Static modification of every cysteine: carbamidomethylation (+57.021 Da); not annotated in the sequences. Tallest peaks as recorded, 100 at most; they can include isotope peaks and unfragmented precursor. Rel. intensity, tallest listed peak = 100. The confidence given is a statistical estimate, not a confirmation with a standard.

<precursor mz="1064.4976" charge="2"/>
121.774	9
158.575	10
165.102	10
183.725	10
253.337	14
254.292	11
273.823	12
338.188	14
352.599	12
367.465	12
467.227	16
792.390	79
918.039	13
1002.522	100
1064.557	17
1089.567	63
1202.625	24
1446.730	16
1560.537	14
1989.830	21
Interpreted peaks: 338.19 (y(2) +YR), 467.23 (y(3) +E), 792.39 (y(6) +PID), 1002.52 (y(8) +PL), 1089.57 (y(9) +S), 1202.63 (y(10) +L), 1446.73 (y(12) +ED)
Possible sequences:
1. FQQYDEDLSPLPIDEYR (confidence 0.90)
Mods: none
Error: +0.5 ppm
Intensity explained: 65%
Cleavages seen: 7 of 16
Source protein: ATP-dependent RNA helicase DHX30-like (LOC113499703, A0A7E5W767)
Species: Trichoplusia ni
Neutral mass: 2126.981 Da
Residues the ladder does not order: F1-D5, E6-D7, P10-L11, P12-D14, Y16-R17

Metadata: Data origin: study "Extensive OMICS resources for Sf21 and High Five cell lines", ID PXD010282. The study covers Spodoptera frugiperda and Trichoplusia ni. Sample conditions: strain: High Five; material: cells; extract: tryptic peptides, high pH reversed-phase prefractionated; method: MaxQuant Andromeda peak list, HCD FTMS. Proteins were digested with trypsin. These are deconvoluted peaks, so an ion of higher charge, the precursor included, can appear at its 1+ m/z.